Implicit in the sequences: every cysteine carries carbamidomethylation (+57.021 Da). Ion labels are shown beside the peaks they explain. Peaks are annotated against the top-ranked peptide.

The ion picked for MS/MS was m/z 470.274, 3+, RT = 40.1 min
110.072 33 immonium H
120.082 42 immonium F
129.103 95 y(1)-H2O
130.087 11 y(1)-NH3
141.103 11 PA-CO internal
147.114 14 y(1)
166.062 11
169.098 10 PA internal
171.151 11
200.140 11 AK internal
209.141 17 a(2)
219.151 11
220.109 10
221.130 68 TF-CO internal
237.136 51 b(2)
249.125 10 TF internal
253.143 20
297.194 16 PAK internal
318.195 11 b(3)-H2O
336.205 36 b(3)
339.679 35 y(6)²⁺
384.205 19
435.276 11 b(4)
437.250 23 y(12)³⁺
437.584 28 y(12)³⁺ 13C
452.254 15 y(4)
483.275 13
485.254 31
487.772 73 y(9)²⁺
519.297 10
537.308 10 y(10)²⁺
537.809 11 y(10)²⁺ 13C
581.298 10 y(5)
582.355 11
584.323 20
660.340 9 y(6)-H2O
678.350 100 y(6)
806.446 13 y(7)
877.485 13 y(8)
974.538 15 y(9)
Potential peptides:
1. VHVVPAKPEGTFK: near certain, 99%
Elemental formula: C66H105N17O17; Calculated mass: 1407.7874 Da; From protein: Large ribosomal subunit protein bL27m (MRPL27, Q9P0M9); Residues: 131-143; Organism: Homo sapiens; Neutral mass: 1407.800 Da

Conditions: Species of origin: Homo sapiens. For these spectra the fragmentation method was HCD.